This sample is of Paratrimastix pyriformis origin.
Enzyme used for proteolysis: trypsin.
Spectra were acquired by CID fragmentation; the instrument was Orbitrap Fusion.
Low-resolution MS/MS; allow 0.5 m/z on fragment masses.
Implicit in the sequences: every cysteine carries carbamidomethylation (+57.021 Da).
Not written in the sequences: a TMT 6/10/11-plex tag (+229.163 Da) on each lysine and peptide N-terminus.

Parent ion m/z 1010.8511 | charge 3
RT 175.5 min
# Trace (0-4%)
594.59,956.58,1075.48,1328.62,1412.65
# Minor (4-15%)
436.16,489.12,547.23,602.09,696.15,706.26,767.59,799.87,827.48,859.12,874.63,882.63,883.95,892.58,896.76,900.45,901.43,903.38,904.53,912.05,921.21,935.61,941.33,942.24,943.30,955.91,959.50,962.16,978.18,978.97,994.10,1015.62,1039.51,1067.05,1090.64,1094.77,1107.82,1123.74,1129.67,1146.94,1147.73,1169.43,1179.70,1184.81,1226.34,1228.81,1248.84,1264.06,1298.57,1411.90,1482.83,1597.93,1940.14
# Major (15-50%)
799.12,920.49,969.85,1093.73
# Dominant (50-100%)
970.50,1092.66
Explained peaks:
y7: 767.59
y8 +D: 882.63
y10 +PI: 1092.66
y12 +GV: 1248.84
b6: 900.45
b7 +D: 1015.62
b10 +PLW: 1411.90
b12 2+ +NA: 799.12
b13 2+ +G: 827.48
b15 2+ +EG: 920.49
b16 2+ +V: 969.85
b22 2+: 1298.57
b19-H2O 2+: 1123.74
b6 isotope: 901.43
y10 isotope: 1093.73
Candidate peptides: {"VQCPSVDPLWNAGEGVPIDAFLFGGR": 0.90}
Modifications: only the fixed ones
Chemical formula: C135[13C]4H209N34[15N]O39S
Monoisotopic mass: 3029.5272 Da
Precursor mass error: +1.4 ppm
From protein: phosphoenolpyruvate carboxykinase (GTP) (PAPYR_1883, A0ABQ8UUK3)
Location: 480-505
Taxon: Paratrimastix pyriformis
Observed mass: 3029.531 Da
Order not shown by the fragments: V1-V6, P8-W10, N11-A12, P17-I18, A20-L22, F23-R26